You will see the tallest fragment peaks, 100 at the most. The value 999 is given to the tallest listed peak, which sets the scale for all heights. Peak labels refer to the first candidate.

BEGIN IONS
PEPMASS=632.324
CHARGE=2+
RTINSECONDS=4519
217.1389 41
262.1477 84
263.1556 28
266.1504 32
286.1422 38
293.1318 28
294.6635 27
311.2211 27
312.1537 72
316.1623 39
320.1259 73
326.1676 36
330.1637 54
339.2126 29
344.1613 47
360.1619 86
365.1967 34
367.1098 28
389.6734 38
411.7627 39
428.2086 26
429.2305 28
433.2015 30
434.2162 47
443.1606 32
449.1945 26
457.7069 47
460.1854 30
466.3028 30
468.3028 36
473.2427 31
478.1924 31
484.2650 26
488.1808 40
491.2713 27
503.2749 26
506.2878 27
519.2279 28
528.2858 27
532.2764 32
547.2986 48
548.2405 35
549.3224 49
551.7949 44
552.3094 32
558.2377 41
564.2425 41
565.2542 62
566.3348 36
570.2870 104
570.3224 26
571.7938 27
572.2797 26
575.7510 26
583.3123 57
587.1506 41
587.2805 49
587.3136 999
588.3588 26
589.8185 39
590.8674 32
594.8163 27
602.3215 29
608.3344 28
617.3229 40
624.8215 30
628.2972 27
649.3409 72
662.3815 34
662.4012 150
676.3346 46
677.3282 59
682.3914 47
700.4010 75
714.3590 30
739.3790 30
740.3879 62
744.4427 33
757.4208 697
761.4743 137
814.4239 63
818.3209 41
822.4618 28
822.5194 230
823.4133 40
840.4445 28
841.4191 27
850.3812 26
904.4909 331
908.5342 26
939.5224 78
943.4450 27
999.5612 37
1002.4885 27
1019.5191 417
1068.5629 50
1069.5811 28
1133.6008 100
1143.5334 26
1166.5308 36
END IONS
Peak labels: 262.1477 y2 +SR, 587.3136 y5 +PLD, 700.4010 y6 +I, 757.4208 y7 +G, 904.4909 y8 +F, 1019.5191 y9 +D, 360.1619 b3 +MLD, 564.2425 b5 +FG, 677.3282 b6 +I, 1002.4885 b9 +PLD, 473.2427 y4-NH3, 570.2870 y5-NH3, 682.3914 y6-H2O, 740.3879 y7-NH3, 217.1389 a2, 649.3409 a6, 320.1259 internal-DFG
Sequence: MLDFGIPLDSR
Confidence: 0.99
Formula: C56H90N14O17S | Calculated mass: 1262.6329 Da | Cleavages seen: 6 of 10

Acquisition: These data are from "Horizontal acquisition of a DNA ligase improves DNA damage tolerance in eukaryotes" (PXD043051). The sample was taken from Adineta vaga. Recorded for this sample: material: whole animal soluble protein extract. The protein sample was treated with trypsin for digestion. The mass spectrometer used for acquisition was timsTOF Pro.